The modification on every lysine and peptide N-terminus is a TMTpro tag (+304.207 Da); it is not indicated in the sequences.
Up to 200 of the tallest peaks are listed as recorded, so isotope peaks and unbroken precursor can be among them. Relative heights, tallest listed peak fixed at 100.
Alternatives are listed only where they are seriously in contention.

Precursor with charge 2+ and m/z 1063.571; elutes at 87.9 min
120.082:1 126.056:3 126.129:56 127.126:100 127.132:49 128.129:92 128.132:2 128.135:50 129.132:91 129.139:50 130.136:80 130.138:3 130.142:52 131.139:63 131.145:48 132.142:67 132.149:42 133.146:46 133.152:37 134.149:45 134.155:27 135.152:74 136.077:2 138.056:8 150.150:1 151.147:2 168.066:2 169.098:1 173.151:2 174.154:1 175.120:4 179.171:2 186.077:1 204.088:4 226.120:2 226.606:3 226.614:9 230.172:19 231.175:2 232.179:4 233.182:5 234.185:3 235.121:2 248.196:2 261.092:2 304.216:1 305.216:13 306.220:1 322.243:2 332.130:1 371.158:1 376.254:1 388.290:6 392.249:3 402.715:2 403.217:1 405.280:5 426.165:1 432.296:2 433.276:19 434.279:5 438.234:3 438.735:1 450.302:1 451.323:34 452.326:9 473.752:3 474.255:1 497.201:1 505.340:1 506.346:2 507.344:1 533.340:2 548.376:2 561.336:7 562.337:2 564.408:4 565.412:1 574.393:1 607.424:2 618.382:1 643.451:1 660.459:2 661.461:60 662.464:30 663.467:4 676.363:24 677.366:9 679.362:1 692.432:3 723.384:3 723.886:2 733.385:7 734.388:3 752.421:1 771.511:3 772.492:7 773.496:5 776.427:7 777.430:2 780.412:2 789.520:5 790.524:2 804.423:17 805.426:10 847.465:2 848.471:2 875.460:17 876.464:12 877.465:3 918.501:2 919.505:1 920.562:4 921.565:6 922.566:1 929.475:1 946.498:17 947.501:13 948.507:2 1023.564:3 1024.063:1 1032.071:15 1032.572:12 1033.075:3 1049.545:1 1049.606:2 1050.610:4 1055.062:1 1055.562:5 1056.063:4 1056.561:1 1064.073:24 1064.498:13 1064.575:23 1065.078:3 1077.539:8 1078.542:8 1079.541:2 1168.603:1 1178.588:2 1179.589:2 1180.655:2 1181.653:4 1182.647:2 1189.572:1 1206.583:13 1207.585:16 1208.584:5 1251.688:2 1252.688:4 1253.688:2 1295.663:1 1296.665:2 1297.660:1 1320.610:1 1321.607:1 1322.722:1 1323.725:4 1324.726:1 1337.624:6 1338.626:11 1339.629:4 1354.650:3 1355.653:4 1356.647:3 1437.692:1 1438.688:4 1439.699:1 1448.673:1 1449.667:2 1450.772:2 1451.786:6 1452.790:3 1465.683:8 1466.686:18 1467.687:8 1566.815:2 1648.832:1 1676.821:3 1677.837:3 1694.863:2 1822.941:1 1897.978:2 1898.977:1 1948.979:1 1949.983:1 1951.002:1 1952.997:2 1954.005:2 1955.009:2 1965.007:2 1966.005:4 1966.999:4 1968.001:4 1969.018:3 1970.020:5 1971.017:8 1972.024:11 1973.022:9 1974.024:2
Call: QQDGAAAMEMQPLK [near certain, 99%]
Molecular formula: C78[13C]14H154N20[15N]4O28S2 | Theoretical neutral mass: 2125.1157 Da | Cleavages seen: 13 of 13 | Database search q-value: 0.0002 | Protein match: Plasma membrane calcium-transporting ATPase 2 (Atp2b2, Q9R0K7)
Marked peaks: 126.129 [reporter ion], 127.126 [reporter ion], 127.132 [reporter ion], 128.129 [reporter ion], 128.132 [reporter ion], 128.135 [reporter ion], 129.132 [reporter ion], 129.139 [reporter ion], 130.136 [reporter ion], 130.138 [reporter ion], 130.142 [reporter ion], 131.139 [reporter ion], 131.145 [reporter ion], 132.142 [reporter ion], 132.149 [reporter ion], 133.146 [reporter ion], 133.152 [reporter ion], 134.149 [reporter ion], 134.155 [reporter ion], 135.152 [reporter ion], 226.120 [QP internal], 261.092 [ME internal], 305.216 [whole tag], 306.220 [whole tag isotope], 332.130 [AME internal], 405.280 [a1], 433.276 [b1], 434.279 [b1 isotope], 451.323 [y1], 452.326 [y1 isotope], 533.340 [a2], 561.336 [b2], 562.337 [b2 isotope], 564.408 [y2], 565.412 [y2 isotope], 643.451 [y3-H2O], 661.461 [y3], 662.464 [y3 isotope], 663.467 [y3 2nd isotope], 676.363 [b3], 677.366 [b3 isotope], 733.385 [b4], 734.388 [b4 isotope], 771.511 [y4-H2O], 772.492 [y4-NH3], 773.496 [y4-NH3 isotope], 776.427 [a5], 777.430 [a5 isotope], 789.520 [y4], 790.524 [y4 isotope], 804.423 [b5], 805.426 [b5 isotope], 847.465 [a6], 848.471 [a6 isotope], 875.460 [b6], 876.464 [b6 isotope], 877.465 [b6 2nd isotope], 918.501 [a7], 919.505 [a7 isotope], 920.562 [y5], 929.475 [b7-NH3], 946.498 [b7], 947.501 [b7 isotope], 948.507 [b7 2nd isotope], 1049.545 [a8], 1049.606 [y6], 1055.062 [p-NH3(2+)], 1077.539 [b8], 1078.542 [b8 isotope], 1079.541 [b8 2nd isotope], 1178.588 [a9], 1179.589 [a9 isotope], 1180.655 [y7], 1206.583 [b9], 1207.585 [b9 isotope], 1208.584 [b9 2nd isotope], 1251.688 [y8], 1322.722 [y9], 1337.624 [b10], 1437.692 [a11], 1450.772 [y11], 1465.683 [b11]

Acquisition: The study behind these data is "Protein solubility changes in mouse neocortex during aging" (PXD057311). Derived from Mus musculus. Recorded for this sample: run type: fraction series; material: neocortex; fraction: basic pH fraction 64. The digest was prepared with trypsin. Precursors were fragmented using HCD; instrument: Orbitrap Exploris 480.